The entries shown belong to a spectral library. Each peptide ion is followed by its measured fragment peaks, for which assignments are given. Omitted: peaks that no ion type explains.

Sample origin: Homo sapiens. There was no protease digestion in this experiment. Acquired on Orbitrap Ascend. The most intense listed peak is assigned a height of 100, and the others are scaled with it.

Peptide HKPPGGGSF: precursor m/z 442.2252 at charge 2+
• m/z = 110.071 | h = 53 | annotation = H immonium
• m/z = 120.081 | h = 32 | annotation = F immonium
• m/z = 166.087 | h = 29 | annotation = y1
• m/z = 248.151 | h = 13 | annotation = b2-H2O
• m/z = 253.119 | h = 14 | annotation = y2
• m/z = 266.161 | h = 30 | annotation = b2
• m/z = 307.165 | h = 8 | annotation = b7-H2O++
• m/z = 366.178 | h = 12 | annotation = int(PPGGG)
• m/z = 453.211 | h = 16 | annotation = int(PPGGGS)
• m/z = 521.236 | h = 10 | annotation = y6
• m/z = 600.278 | h = 10 | annotation = y7-H2O
• m/z = 618.288 | h = 100 | annotation = y7
• m/z = 631.334 | h = 6 | annotation = b7
• m/z = 690.368 | h = 35 | annotation = a8
• m/z = 700.354 | h = 60 | annotation = b8-H2O
• m/z = 718.367 | h = 45 | annotation = b8
• m/z = 746.383 | h = 23 | annotation = y8
ID confidence: 99%

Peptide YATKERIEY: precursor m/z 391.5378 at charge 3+
• m/z = 136.076 | h = 100 | annotation = Y immonium
• m/z = 182.081 | h = 11 | annotation = y1
• m/z = 207.113 | h = 9 | annotation = a2
• m/z = 212.140 | h = 3 | annotation = int(TK-H2O)
• m/z = 230.150 | h = 6 | annotation = int(TK)
• m/z = 293.114 | h = 8 | annotation = y2-H2O
• m/z = 515.294 | h = 3 | annotation = int(TKER)
• m/z = 580.311 | h = 5 | annotation = y4
• m/z = 691.343 | h = 3 | annotation = y5-H2O
• m/z = 709.352 | h = 20 | annotation = y5
• m/z = 749.402 | h = 5 | annotation = b6
• m/z = 820.425 | h = 6 | annotation = y6-NH3
• m/z = 837.448 | h = 24 | annotation = y6
• m/z = 938.493 | h = 12 | annotation = y7
• m/z = 991.521 | h = 7 | annotation = b8
• m/z = 1009.536 | h = 12 | annotation = y8
ID confidence: 99%